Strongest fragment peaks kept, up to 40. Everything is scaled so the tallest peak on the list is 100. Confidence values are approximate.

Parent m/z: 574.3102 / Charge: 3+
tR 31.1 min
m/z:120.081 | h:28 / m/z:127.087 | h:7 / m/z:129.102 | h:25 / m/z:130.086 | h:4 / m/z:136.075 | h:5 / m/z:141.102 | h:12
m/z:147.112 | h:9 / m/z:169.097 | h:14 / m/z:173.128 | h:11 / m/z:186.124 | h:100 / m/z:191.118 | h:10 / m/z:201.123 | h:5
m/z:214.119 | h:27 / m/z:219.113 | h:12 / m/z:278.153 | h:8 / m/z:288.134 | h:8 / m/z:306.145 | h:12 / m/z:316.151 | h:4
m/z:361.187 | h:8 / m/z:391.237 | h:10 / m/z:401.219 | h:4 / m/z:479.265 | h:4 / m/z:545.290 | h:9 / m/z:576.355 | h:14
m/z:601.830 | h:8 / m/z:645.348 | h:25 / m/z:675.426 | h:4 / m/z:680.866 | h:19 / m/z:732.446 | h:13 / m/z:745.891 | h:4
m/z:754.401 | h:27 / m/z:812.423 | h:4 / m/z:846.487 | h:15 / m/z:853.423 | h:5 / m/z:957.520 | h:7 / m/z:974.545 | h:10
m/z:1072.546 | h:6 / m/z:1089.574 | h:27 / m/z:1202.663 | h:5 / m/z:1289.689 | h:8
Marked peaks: {"120.081": "Imm-F", "129.102": "y1-H2O", "130.086": "y1-NH3", "147.112": "y1", "173.128": "internal-SI-CO", "186.124": "a2", "191.118": "internal-FA-CO", "201.123": "internal-SI", "214.119": "b2", "219.113": "internal-FA", "278.153": "y2", "288.134": "internal-FAS-H2O", "306.145": "internal-FAS", "316.151": "internal-SID", "361.187": "b3", "391.237": "y3", "479.265": "y9-NH3++", "545.290": "y10++", "576.355": "y5", "601.830": "y11++", "645.348": "y12++", "675.426": "y6", "680.866": "y13++", "732.446": "y7", "745.891": "y14-NH3++", "754.401": "y14++", "846.487": "y8", "957.520": "y9-NH3", "974.545": "y9", "1072.546": "y10-NH3", "1089.574": "y10", "1202.663": "y11", "1289.689": "y12"}
Candidates, best first:
1) NVFASIDQNGVGKLMK: near certain, 99%
Error: +6.4 ppm
Matched intensity: 91%
Bond coverage: 13 of 15
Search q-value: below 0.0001
Species: Akkermansia muciniphila
Measured neutral mass: 1719.909 Da
Order not fixed by the main ion series: N1-V2, G12-K13

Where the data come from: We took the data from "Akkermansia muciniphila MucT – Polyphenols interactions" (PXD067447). Source species: Akkermansia muciniphila ATCC BAA-835. Digestion enzyme: trypsin. Recorded with HCD fragmentation (instrument: Orbitrap Exploris 480).